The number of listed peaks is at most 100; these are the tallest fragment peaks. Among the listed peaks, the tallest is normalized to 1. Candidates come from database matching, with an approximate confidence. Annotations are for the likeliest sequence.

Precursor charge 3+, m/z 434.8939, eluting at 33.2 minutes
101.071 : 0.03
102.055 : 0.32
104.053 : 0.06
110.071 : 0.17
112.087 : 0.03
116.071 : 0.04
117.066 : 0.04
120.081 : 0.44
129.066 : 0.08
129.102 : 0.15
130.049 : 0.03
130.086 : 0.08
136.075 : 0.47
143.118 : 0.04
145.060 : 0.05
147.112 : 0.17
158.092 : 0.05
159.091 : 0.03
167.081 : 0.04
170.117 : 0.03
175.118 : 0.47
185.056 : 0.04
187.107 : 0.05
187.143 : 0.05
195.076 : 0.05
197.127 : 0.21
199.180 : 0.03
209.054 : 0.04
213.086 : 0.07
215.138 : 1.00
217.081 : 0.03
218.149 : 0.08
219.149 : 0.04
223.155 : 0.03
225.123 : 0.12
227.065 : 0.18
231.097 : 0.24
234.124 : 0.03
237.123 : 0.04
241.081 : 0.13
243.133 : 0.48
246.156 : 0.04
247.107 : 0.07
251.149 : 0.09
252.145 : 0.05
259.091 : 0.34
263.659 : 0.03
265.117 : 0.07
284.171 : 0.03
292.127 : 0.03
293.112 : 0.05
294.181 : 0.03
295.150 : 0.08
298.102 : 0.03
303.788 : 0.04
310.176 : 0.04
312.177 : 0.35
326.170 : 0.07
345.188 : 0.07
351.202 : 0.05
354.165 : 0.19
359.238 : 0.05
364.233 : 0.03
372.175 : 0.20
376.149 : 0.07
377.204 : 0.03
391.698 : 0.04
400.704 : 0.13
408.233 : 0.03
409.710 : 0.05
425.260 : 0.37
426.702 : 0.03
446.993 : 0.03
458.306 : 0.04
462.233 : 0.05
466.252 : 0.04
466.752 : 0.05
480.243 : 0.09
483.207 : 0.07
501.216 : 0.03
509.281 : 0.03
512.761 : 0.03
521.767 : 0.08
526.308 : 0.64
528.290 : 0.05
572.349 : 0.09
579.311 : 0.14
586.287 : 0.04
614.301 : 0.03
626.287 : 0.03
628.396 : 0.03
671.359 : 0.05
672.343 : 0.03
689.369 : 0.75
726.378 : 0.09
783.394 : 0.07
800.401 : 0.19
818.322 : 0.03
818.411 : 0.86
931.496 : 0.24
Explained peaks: {"175.118": "y(1)", "312.177": "y(2)", "425.260": "y(3)", "526.308": "y(4)", "263.659": "y(4)²⁺", "689.369": "y(5)", "345.188": "y(5)²⁺", "818.411": "y(6)", "409.710": "y(6)²⁺", "931.496": "y(7)", "466.252": "y(7)²⁺", "243.133": "b(2)", "372.175": "b(3)", "614.301": "b(5)", "158.092": "y(1)-NH3", "295.150": "y(2)-NH3", "408.233": "y(3)-NH3", "509.281": "y(4)-NH3", "671.359": "y(5)-H2O", "672.343": "y(5)-NH3", "800.401": "y(6)-H2O", "400.704": "y(6)-H2O²⁺", "521.767": "y(8)-H2O²⁺", "586.287": "y(9)-H2O²⁺", "225.123": "b(2)-H2O", "354.165": "b(3)-H2O", "215.138": "a(2)", "223.155": "LH-CO internal", "231.097": "EE-CO internal", "237.123": "YT-CO internal", "241.081": "EE-H2O internal", "247.107": "YT-H2O internal", "251.149": "LH internal", "259.091": "EE internal", "265.117": "YT internal", "293.112": "EY internal", "501.216": "EEIE internal", "102.055": "immonium E", "110.071": "immonium H", "112.087": "immonium R-NH3", "136.075": "immonium Y"}
Potential peptides:
- IEEIEYTLHR | 99%
Error: -1.3 ppm
Explained intensity: 70%
Backbone bonds with an ion: 8 of 9
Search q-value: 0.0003
Precursor neutral mass: 1301.660 Da
Cleavage: one end was not made by the enzyme

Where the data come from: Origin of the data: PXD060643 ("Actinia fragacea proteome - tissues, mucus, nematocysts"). Sampled organism(s): Actinia fragacea. Sample conditions: extract: SDT buffer protein extract, trypsin digest. Enzymatic digestion was performed using trypsin. MS/MS on Q Exactive HF, fragmentation by HCD.